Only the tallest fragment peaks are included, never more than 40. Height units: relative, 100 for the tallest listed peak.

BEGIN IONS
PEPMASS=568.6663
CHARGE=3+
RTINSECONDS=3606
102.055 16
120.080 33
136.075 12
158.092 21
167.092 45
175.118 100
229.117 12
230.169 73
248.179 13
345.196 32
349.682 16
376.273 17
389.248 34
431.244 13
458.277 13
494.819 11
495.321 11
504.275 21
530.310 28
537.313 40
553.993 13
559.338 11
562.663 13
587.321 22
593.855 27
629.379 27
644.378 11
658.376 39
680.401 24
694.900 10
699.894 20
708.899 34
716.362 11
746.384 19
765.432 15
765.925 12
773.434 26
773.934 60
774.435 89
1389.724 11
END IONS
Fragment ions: y1 +R = 175.118; y3 +TL = 389.248; y6++ +K(+229.16)LE = 494.819; y7++ +E = 559.338; y9++ +LE = 680.401; b1 +(+229.16)-D = 345.196; b2 +L = 458.277; b3 +E = 587.321; b4 +E = 716.362; b5++ +K(+229.16) = 537.313; b6++ +L = 593.855; b7++ +E = 658.376; b8++ +T = 708.899; y1-NH3 = 158.092; b8-H2O++ = 699.894; prec-H2O+++ = 562.663; immonium E = 102.055; cleaved tag = 230.169; y6++ isotope = 495.321
Proposed peptide: (+229.16)-DLEEK(+229.16)LETLR
Estimated probability: 99%
Other possibilities: none
Modifications: a TMT 6/10/11-plex tag on the N-terminus and a TMT 6/10/11-plex tag on K5
Elemental formula: C69[13C]8H132N16[15N]2O24
Cleavages seen: 9 of 9
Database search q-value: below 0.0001
Observed mass: 1702.977 Da

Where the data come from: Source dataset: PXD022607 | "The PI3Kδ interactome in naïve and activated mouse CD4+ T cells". The material is from Mus musculus. The peptides come from proteins digested with trypsin. The peptide ions were fragmented by HCD; the mass spectrometer was Q Exactive Plus.